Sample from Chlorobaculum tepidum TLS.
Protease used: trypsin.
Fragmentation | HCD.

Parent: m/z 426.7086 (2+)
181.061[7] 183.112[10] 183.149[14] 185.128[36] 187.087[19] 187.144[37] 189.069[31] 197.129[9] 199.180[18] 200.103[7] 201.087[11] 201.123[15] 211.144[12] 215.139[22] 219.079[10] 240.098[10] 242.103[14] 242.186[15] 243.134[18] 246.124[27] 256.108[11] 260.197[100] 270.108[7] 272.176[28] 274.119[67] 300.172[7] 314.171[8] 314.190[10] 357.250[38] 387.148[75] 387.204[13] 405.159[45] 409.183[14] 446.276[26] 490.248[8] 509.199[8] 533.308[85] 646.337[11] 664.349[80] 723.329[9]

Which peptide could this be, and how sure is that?
GMMSWLK - 98%

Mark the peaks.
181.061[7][unknown] 183.112[10][unknown] 183.149[14][unknown] 185.128[36][unknown] 187.087[19][unknown] 187.144[37][unknown] 189.069[31][b2] 197.129[9][unknown] 199.180[18][unknown] 200.103[7][unknown] 201.087[11][unknown] 201.123[15][unknown] 211.144[12][unknown] 215.139[22][unknown] 219.079[10][unknown] 240.098[10][unknown] 242.103[14][unknown] 242.186[15][y2-H2O] 243.134[18][unknown] 246.124[27][unknown] 256.108[11][unknown] 260.197[100][y2] 270.108[7][unknown] 272.176[28][unknown] 274.119[67][unknown] 300.172[7][unknown] 314.171[8][unknown] 314.190[10][unknown] 357.250[38][unknown] 387.148[75][int MSW-H2O] 387.204[13][int SWL] 405.159[45][int MSW] 409.183[14][unknown] 446.276[26][y3] 490.248[8][unknown] 509.199[8][unknown] 533.308[85][y4] 646.337[11][y5-H2O] 664.349[80][y5] 723.329[9][unknown]

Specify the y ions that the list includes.
y2, y3, y4 and y5.

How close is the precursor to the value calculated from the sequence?
From the calculated m/z, 426.7090, an error of -0.8 ppm follows.